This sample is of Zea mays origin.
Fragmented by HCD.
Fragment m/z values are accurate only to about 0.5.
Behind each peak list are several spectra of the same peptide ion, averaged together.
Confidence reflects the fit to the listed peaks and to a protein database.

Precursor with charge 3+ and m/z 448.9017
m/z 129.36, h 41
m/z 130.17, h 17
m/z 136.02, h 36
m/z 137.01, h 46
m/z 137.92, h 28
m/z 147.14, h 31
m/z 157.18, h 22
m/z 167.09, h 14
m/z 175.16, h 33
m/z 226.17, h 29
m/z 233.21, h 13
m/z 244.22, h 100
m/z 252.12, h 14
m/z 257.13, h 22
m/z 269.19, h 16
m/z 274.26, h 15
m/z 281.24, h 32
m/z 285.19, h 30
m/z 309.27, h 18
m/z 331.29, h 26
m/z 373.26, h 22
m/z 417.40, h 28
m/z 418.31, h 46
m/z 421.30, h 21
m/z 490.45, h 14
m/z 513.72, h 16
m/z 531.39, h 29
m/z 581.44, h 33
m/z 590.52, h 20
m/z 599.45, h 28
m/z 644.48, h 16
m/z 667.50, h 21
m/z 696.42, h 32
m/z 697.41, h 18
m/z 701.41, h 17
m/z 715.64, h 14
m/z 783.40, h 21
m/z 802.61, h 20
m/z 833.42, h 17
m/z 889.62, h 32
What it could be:
1. FGGGHSSALISSPK - 99%
Monoisotopic mass: 1343.6834 Da; Share of listed intensity explained: 40%; Cleavages seen: 11 of 13
Peak annotations:
y1: 147.14
y2-H2O: 226.17
y2: 244.22
y3: 331.29
y4: 418.31
y10 2+: 513.72
y5: 531.39
y13-H2O 2+: 590.52
y13 2+: 599.45
y6: 644.48
b8: 701.41
y7: 715.64
y8: 802.61
y9: 889.62